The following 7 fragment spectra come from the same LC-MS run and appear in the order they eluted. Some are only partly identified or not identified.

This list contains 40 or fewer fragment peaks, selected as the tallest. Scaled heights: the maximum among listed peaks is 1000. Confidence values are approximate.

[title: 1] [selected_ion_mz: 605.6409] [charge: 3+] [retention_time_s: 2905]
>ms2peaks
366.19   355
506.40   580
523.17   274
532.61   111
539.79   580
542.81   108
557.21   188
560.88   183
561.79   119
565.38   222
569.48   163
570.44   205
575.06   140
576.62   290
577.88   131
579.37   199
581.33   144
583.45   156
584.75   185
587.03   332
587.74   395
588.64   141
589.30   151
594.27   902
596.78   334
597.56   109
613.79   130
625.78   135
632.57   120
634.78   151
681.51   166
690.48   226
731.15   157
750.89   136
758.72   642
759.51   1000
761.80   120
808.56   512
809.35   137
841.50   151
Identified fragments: y4 523.17; y5 594.27; y6 731.15; y6(2+) 366.19; y10(2+) 625.78; y11(2+) 690.48; y12(2+) 758.72; y12(3+) 506.40; y13(2+) 808.56; b5 565.38; b7 841.50; b9(2+) 542.81
Assignment: AQVHEYLGWHADNIR[Label:13C(6)] (firm)
Precursor mass error: +2.9 ppm
Intensity explained: 41%

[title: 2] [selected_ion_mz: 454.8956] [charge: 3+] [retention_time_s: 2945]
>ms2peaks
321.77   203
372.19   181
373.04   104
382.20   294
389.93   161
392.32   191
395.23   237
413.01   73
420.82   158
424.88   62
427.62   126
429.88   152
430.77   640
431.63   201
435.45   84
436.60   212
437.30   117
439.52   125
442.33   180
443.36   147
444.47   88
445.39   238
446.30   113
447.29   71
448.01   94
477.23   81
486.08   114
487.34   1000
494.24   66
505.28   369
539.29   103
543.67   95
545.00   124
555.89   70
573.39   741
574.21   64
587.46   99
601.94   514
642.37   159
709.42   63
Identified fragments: y3 392.32; y4 505.28; y5 642.37; y6(2+) 395.23; y7(2+) 430.77; y8(2+) 487.34; y9(2+) 545.00; y10(2+) 573.39; y11(2+) 601.94; b8(2+) 429.88
Assignment: C[Carbamidomethyl]GGDIAFHLNPR[Label:13C(6)] (firm)
Precursor mass error: +3.2 ppm
Intensity explained: 52%

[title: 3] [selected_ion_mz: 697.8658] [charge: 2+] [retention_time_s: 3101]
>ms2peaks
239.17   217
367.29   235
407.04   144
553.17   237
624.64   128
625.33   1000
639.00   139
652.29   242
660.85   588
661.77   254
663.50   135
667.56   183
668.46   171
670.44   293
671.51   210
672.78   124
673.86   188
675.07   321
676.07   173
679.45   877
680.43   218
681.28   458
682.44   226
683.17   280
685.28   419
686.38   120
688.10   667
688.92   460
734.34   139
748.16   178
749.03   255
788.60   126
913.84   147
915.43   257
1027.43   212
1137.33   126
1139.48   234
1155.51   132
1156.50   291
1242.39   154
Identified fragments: y9 1156.50; b2 239.17; b3 367.29; b10 1242.39; b7 or y7 915.43
Assignment: THQLFC[Carbamidomethyl]QDVLK[Label:13C(6)] (speculative)

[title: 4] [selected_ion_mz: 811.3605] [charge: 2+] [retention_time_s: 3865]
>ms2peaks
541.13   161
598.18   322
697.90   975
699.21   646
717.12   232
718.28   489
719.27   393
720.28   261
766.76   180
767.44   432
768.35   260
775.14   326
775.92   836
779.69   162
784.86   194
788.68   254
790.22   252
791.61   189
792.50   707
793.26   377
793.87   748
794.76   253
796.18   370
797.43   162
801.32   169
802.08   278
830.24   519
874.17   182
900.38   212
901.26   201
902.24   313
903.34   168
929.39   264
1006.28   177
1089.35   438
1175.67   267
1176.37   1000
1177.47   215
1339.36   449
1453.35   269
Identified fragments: y4 541.13; y5 598.18; y6 699.21; y7 830.24; y8 929.39; y9 1089.35; y10 1176.37; y11 1339.36; y12 1453.35; y13(2+) 775.92; y13-H2O(2+) 766.76; b9-H2O 1006.28; p-H2O(2+) 802.08; y10 M+1 1177.47
Assignment: APNYSC[Carbamidomethyl]VMTGSWDK[Label:13C(6)] (firm)
Precursor mass error: +3.5 ppm
Intensity explained: 40%

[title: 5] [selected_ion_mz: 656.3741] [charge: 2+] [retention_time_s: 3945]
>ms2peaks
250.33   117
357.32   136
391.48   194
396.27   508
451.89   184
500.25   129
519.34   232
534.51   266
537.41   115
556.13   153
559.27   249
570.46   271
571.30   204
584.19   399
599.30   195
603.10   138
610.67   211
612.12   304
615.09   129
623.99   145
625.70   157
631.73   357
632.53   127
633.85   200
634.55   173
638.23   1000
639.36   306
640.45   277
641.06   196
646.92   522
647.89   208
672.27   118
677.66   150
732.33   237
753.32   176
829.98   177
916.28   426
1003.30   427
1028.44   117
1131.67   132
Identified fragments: y4 396.27; y5 559.27; y6 672.27; y10 1028.44; b8 753.32; b9 916.28; b10 1003.30; b12 1131.67; p-H2O(2+) 646.92
Assignment: AVLGEVALYSGAR[Label:13C(6)] (firm)
Precursor mass error: +3.6 ppm
Intensity explained: 27%

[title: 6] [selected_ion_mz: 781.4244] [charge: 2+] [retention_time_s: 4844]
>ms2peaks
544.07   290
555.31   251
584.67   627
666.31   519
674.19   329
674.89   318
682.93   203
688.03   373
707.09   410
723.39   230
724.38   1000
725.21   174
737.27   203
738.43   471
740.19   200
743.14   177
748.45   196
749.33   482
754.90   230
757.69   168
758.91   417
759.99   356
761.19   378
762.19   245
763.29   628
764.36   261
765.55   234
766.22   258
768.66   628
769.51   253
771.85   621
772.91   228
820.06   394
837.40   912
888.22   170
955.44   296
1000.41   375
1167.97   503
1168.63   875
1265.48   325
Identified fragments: y6 724.38; y7 837.40; y8 1000.41; y10 1168.63; y10(2+) 584.67; y11(2+) 666.31; b5-H2O 544.07
Assignment: ETYPAYLPLYVAR[Label:13C(6)] (good)
Precursor mass error: +3.8 ppm
Intensity explained: 30%

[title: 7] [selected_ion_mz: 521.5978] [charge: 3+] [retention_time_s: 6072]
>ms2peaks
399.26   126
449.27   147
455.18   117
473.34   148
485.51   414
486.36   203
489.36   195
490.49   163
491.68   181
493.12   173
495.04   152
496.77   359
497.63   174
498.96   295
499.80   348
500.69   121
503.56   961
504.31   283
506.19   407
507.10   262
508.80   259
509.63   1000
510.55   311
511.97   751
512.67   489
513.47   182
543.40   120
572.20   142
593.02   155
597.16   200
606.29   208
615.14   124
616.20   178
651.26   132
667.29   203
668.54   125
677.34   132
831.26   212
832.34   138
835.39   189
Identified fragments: y5 606.29; y6 677.34; y8 835.39; y10(2+) 543.40; y12(2+) 651.26; b5 615.14; b5-H2O 597.16
Assignment: C[Carbamidomethyl]TTDHISAAGPWLK[Label:13C(6)] (fair)

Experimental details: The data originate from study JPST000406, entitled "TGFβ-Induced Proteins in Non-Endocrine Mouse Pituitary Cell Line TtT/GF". The sample analysed here came from Mus musculus. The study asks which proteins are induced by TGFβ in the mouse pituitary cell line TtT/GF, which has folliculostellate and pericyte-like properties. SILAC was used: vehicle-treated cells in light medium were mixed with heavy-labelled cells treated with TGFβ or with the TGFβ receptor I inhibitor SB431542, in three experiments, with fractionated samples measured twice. Sample details: strain: TtT/GF; material: cultured cells; silac mix: vehicle (light) and SB431542 TGFβ receptor I inhibitor (heavy); fraction: fraction 13. The digesting enzyme was trypsin. Source instrument: LTQ Orbitrap. Fragment m/z values are accurate only to about 0.5.